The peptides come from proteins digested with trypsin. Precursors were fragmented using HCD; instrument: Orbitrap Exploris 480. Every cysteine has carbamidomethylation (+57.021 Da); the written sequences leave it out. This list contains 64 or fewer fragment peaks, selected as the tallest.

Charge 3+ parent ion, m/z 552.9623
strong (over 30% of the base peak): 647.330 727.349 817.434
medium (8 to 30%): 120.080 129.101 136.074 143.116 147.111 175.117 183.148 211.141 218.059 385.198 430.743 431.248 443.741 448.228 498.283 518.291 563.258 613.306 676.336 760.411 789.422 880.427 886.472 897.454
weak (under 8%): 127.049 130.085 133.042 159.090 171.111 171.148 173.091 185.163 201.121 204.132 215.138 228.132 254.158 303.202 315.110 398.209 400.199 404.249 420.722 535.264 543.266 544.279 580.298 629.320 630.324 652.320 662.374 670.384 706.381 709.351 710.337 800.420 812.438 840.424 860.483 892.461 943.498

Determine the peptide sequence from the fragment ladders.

In neutral form, the 3+ precursor at m/z 552.9623 has a mass of 1655.865 Da.

Reading from the C-terminal end, the y series starts at water plus a proton (19.018):
y1 147.111: +128.093 = K
y? 303.202: +156.091 = a gap, perhaps R, or G + V
y? 404.249: +101.047 = T
y? 518.291: +114.042 = N
y? 647.330: +129.039 = E
y? 760.411: +113.081 = L/I
y? 817.434: +57.023 = G
End of the y ladder to MH+: 839.44 = an unresolved gap

We read the b series from the N-terminus, starting from a proton (1.007):
b2 254.158: +253.151 = a gap, perhaps P + R
b3 385.198: +131.040 = M
b4 498.283: +113.085 = L/I
b5 613.306: +115.023 = D
b6 727.349: +114.043 = N
b7 840.424: +113.075 = L/I
b8 897.454: +57.030 = G

That gives [253.151 Da]MLDNLGLENT[156.091 Da]K; these steps do not settle the rest. L is written for L/I.

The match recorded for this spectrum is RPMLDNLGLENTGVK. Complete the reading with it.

RP weighs 253.154, for the gap of 253.151.
GV weighs 156.090, for the gap of 156.091.
The whole peptide comes to 1655.866 Da, against 1655.865 measured.

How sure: very high, 99%
Marked peaks:
129.101 → y1-H2O
130.085 → y1-NH3
143.116 → int(LG-CO)
147.111 → y1
171.111 → int(LG)
228.132 → int(NL)
254.158 → b2
303.202 → y3
385.198 → b3
404.249 → y4
420.722 → b7^2+
498.283 → b4
518.291 → y5
580.298 → y11^2+
613.306 → b5
629.320 → y6-H2O
647.330 → y6
709.351 → b6-H2O
727.349 → b6
760.411 → y7
800.420 → y8-NH3
812.438 → a7
817.434 → y8
840.424 → b7
880.427 → b8-NH3
897.454 → b8